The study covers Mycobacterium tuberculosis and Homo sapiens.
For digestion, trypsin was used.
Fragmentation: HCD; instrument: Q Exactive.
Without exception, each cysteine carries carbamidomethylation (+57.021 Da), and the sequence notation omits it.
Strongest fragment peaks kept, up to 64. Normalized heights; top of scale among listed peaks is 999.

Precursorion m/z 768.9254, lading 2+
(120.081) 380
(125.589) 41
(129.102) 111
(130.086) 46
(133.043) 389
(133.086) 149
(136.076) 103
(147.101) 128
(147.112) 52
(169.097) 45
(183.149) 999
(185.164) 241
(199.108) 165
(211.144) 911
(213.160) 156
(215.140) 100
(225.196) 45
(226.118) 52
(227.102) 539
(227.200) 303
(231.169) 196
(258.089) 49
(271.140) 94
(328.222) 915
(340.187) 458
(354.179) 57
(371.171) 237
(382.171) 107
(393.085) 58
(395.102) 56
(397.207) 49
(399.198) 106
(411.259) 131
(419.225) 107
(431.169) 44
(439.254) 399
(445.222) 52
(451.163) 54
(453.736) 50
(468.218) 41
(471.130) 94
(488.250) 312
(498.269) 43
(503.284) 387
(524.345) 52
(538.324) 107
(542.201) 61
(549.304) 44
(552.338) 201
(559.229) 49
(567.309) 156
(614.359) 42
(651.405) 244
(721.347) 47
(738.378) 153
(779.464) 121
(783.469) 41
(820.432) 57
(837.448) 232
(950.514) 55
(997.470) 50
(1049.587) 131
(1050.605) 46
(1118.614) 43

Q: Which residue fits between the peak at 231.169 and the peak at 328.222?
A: The gap equals 97.053 and corresponds to proline (P), which has a residue mass of 97.053.

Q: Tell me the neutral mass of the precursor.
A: 1535.836 Da, calculated as (m/z − 1.00728) × 2.

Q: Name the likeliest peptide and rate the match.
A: VLPELVQGNVCPLV
Match confidence: 0.99
Runners-up: nothing close

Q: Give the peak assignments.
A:
mz,ion
231.169,y2
328.222,y3
488.250,y4
213.160,b2
439.254,b4
552.338,b5
651.405,b6
779.464,b7
1049.587,b10
185.164,a2
411.259,a4
524.345,a5
271.140,internal-GNV
340.187,internal-LPE
371.171,internal-CPL
399.198,internal-VQGN
431.169,internal-GNVC
567.309,internal-PELVQ
133.043,immonium C(cam)

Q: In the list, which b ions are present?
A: b2, b4, b5, b6, b7 and b10.